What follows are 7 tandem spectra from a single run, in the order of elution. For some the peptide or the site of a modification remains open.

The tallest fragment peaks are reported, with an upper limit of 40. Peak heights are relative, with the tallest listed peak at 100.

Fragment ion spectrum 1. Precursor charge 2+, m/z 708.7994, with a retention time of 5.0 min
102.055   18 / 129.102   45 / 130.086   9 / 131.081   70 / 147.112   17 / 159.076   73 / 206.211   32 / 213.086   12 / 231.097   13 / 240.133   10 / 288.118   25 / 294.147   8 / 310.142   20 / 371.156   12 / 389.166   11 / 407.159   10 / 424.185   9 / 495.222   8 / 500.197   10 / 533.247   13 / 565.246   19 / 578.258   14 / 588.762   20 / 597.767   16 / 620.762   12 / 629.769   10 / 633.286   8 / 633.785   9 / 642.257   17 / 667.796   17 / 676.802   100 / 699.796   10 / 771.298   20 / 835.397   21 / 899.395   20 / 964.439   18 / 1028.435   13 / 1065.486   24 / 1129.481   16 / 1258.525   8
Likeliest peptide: SAETEKEM(+31.99)ANM(+15.99)K (confidence 0.85)
Elemental formula: C54H93N15O25S2; Theoretical neutral mass: 1415.5908 Da; Cleavages seen: 8 of 11
Explained peaks:
676.802 → prec-CH4SO++
159.076 → b2
131.081 → a2
129.102 → y1-H2O
288.118 → b3
1065.486 → y9-CH4SO
835.397 → y7-CH4SO
899.395 → y7
771.298 → y6
565.246 → y9++
102.055 → E immonium
964.439 → y8-CH4SO
147.112 → y1
642.257 → y5
1129.481 → y9
597.767 → y10-CH4SO++
578.258 → y5-CH4SO
533.247 → y9-CH4SO++
1028.435 → y8
231.097 → int(ET)
371.156 → b4-H2O
620.762 → y10-H2O++
213.086 → int(ET-H2O)
389.166 → b4
699.796 → prec-H2O++
629.769 → y10++
500.197 → b5-H2O
130.086 → y1-NH3
294.147 → y2
1258.525 → y10

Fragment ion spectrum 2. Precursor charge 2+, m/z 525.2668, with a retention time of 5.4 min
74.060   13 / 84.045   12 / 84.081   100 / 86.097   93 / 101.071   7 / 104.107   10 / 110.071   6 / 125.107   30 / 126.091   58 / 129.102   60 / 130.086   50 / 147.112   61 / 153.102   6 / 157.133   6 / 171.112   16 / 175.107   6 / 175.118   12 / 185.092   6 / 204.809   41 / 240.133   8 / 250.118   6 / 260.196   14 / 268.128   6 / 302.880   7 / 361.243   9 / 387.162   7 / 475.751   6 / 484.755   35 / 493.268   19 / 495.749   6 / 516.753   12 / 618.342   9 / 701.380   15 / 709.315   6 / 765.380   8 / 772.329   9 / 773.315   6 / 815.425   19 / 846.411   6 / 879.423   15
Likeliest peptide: (+42.01)-KNM(+15.99)EQTIK (confidence 0.90)
Elemental formula: C43H76N12O16S; Theoretical neutral mass: 1048.5223 Da; Cleavages seen: 6 of 7
Explained peaks:
84.081 → K-NH3 immonium
86.097 → L/I immonium
147.112 → y1
129.102 → y1-H2O
130.086 → y1-NH3
493.268 → prec-CH4SO++
815.425 → y7-CH4SO
171.112 → b1
879.423 → y7
701.380 → y6-CH4SO
260.196 → y2
74.060 → T immonium
516.753 → prec-NH3++
84.045 → E-H2O immonium
618.342 → y5
361.243 → y3
772.329 → b6-H2O
765.380 → y6
101.071 → Q immonium
387.162 → b6-NH3++
773.315 → b6-NH3
268.128 → b2-NH3

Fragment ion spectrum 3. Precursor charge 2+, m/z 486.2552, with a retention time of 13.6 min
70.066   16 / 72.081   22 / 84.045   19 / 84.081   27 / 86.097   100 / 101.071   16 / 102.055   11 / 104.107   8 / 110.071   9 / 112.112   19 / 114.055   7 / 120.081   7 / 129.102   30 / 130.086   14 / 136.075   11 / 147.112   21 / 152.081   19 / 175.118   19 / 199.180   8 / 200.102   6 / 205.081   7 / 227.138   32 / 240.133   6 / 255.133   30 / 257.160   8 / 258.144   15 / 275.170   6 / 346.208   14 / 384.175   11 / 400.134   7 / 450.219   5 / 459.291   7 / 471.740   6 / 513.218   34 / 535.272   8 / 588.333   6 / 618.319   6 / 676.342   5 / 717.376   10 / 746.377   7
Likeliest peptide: (+26.02)-LDEEIAQK (confidence 0.90)
Theoretical neutral mass: 970.4971 Da; Cleavages seen: 6 of 7
Explained peaks:
86.097 → L/I immonium
513.218 → b4
227.138 → a2
255.133 → b2
129.102 → y1-H2O
84.081 → K-NH3 immonium
147.112 → y1
84.045 → E-H2O immonium
112.112 → a1
101.071 → Q immonium
258.144 → y2-NH3
346.208 → y3
130.086 → y1-NH3
384.175 → b3
102.055 → E immonium
717.376 → y6
257.160 → y2-H2O
459.291 → y4
275.170 → y2
200.102 → int(AQ)
588.333 → y5

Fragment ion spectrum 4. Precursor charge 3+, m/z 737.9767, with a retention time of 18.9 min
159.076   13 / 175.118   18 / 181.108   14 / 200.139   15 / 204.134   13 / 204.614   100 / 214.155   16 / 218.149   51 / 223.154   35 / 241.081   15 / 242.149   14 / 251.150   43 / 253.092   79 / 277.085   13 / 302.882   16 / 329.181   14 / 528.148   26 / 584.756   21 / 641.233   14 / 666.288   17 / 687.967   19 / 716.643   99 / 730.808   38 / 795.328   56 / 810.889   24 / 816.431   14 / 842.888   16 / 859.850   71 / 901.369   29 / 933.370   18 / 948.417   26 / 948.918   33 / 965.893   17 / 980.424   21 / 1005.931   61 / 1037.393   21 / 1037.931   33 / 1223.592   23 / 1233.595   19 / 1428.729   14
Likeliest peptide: HDC(+57.02)DLLREQ(+0.98)YEEEM(+15.99)EAK (confidence 0.95)
Elemental formula: C90H138N24O37S2; Theoretical neutral mass: 2210.9096 Da; Cleavages seen: 11 of 16
Explained peaks:
716.643 → prec-CH4SO+++
253.092 → b2
859.850 → b13++
1005.931 → y16-CH4SO++
795.328 → b12++
218.149 → y2
730.808 → b11++
948.918 → y15-CH4SO++ isotope
1037.931 → y16++
948.417 → y15-CH4SO++
528.148 → b4
810.889 → y13-CH4SO++
980.424 → y15++
584.756 → b9++
933.370 → b14++
666.288 → b10++
842.888 → y13++
200.139 → y2-H2O
641.233 → b5
329.181 → y3-H2O

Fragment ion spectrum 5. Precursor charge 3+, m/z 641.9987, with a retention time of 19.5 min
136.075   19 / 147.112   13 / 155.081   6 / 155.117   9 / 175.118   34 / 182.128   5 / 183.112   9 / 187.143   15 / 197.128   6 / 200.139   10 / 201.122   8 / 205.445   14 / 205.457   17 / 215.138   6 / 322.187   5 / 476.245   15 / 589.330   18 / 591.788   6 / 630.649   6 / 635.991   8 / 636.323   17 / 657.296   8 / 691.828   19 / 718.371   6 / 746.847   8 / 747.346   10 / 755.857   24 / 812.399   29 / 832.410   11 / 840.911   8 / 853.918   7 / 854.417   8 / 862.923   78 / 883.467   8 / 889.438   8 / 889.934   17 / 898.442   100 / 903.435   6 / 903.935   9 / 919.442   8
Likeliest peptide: KATLQAEQLSNELATER with a sodium ion in place of a proton (+21.982 Da) (unlocalised) (confidence 0.90)
Explained peaks:
898.442 → y16++
862.923 → y15++
175.118 → y1
812.399 → y14++
755.857 → y13++
691.828 → y12++
589.330 → y5
636.323 → prec-NH3+++
889.934 → y16-NH3++
187.143 → int(TL-CO)
476.245 → y4
832.410 → y7
200.139 → b2
747.346 → y13-NH3++
183.112 → b2-NH3
919.442 → y8
889.438 → y16-H2O++
635.991 → prec-H2O+++
854.417 → y15-NH3++
201.122 → int(LS)
746.847 → y13-H2O++
853.918 → y15-H2O++
718.371 → y6
215.138 → int(TL)
197.128 → int(TL-H2O)
182.128 → b2-H2O

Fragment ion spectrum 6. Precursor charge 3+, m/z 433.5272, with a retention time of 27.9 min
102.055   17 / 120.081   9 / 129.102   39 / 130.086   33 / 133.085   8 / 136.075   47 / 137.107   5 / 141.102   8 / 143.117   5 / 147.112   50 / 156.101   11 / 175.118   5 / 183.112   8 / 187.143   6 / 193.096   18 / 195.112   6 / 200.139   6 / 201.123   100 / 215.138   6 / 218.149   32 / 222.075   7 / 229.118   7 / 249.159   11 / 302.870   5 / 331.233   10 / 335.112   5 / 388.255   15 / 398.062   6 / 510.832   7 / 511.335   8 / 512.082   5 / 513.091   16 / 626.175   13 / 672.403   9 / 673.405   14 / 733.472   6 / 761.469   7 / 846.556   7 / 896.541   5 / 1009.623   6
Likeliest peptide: DIDDLELTLAK with an iron(III) ion in place of three protons (+52.911 Da) (unlocalised) (confidence 0.90)
Explained peaks:
201.123 → a2
147.112 → y1
129.102 → y1-H2O
130.086 → y1-NH3
218.149 → y2
102.055 → E immonium
331.233 → y3
229.118 → b2
200.139 → y2-H2O
187.143 → int(LT-CO)
215.138 → int(LT)
512.082 → b4

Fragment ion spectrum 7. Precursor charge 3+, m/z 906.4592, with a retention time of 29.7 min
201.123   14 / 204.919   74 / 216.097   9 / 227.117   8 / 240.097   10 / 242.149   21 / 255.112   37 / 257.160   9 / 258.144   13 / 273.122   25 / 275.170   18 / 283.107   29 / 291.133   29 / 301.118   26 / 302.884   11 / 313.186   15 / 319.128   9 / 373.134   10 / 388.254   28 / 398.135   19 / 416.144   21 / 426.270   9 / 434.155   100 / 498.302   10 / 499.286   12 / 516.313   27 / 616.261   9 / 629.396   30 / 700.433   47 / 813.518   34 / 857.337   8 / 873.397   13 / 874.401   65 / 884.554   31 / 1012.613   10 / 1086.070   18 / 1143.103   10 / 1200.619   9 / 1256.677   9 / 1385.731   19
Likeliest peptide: (+42.01)-EFDISQQNSKIEDEQALALQLQK (confidence 0.80)
Explained peaks:
434.155 → b3
700.433 → y6
813.518 → y7
884.554 → y8
629.396 → y5
291.133 → a2
388.254 → y3
516.313 → y4
301.118 → b2-H2O
242.149 → int(LQ)
416.144 → b3-H2O
1385.731 → y12
1086.070 → y19++
275.170 → y2
313.186 → int(QAL)
201.123 → int(IS)
258.144 → y2-NH3
499.286 → y4-NH3
1012.613 → y9
373.134 → int(DEQ)
498.302 → y9-NH3++
1256.677 → y11
216.097 → int(SQ)
257.160 → y2-H2O
319.128 → b2
426.270 → int(LALQ)
616.261 → b5-H2O

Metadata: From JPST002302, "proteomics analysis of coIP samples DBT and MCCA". The specimen is from Mus musculus. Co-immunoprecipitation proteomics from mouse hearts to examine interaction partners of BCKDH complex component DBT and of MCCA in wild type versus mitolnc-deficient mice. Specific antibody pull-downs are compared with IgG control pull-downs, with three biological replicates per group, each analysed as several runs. Experimental condition: genotype: wild type; treatment: anti-MCCA antibody pull-down. Peptides were generated by digestion with trypsin. Instrument: Q Exactive, HCD.